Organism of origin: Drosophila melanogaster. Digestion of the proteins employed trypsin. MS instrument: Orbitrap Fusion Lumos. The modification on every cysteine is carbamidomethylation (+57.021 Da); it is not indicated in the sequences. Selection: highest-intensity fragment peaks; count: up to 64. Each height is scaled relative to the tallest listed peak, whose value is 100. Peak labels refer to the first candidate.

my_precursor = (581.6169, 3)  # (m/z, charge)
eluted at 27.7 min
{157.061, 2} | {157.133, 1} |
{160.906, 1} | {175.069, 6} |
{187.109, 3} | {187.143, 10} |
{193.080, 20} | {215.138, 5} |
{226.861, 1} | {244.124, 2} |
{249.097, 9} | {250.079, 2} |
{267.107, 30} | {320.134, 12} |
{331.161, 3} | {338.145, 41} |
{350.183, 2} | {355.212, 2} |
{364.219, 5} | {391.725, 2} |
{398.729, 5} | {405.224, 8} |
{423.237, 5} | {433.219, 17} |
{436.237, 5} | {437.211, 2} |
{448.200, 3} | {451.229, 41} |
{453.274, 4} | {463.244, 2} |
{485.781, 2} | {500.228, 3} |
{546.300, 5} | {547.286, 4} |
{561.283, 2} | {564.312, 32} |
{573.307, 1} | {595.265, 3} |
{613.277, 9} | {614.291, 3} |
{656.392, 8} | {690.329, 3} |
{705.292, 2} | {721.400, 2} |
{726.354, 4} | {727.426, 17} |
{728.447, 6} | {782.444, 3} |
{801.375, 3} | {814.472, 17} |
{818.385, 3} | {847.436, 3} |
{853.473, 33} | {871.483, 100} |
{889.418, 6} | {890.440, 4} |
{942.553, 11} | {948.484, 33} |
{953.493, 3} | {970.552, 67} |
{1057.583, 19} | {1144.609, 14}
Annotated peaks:
m/z 889.418: y8
m/z 726.354: b6
m/z 595.265: b5-18
m/z 690.329: y6
m/z 818.385: y7
m/z 448.200: y4
m/z 561.283: y5
Assignment: M(ox)HQSLIQAQELGDEK (90%)
PTMs: oxidation on M1
Elemental formula: C72H119N21O27S
Precursor error: -0.9 ppm
Share of listed intensity explained: 4%
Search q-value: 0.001
Protein's organism: Drosophila melanogaster
Measured neutral mass: 1741.829 Da
Stretches of unproven order: M1-I6, G12-K15